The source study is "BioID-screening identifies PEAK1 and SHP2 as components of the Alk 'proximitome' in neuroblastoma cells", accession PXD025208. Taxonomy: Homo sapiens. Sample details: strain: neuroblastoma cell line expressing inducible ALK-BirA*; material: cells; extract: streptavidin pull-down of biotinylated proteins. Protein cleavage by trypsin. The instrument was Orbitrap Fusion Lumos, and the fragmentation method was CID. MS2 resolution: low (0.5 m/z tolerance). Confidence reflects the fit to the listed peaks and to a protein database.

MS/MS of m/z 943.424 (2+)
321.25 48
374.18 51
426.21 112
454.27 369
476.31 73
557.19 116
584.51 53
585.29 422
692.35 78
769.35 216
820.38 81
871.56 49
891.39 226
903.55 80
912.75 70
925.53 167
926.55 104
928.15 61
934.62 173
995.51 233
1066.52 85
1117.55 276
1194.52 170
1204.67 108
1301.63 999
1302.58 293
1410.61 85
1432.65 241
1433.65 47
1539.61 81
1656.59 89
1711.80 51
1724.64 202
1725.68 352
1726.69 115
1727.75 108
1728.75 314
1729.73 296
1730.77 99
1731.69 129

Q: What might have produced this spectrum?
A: (+304.21)-C(+45.99)MPSPEAQSEETAR
Estimated probability: 99%

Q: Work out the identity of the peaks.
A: [(476.31, "y4"), (692.35, "y6"), (820.38, "y7"), (891.39, "y8"), (1117.55, "y10"), (1204.67, "y11"), (1301.63, "y12"), (1432.65, "y13"), (454.27, "b1"), (585.29, "b2"), (769.35, "b4"), (995.51, "b6"), (1066.52, "b7"), (1194.52, "b8"), (1410.61, "b10"), (1539.61, "b11"), (1711.80, "b13"), (426.21, "a1"), (557.19, "a2"), (934.62, "p-H2O^2"), (1302.58, "y12+i"), (1433.65, "y13+i")]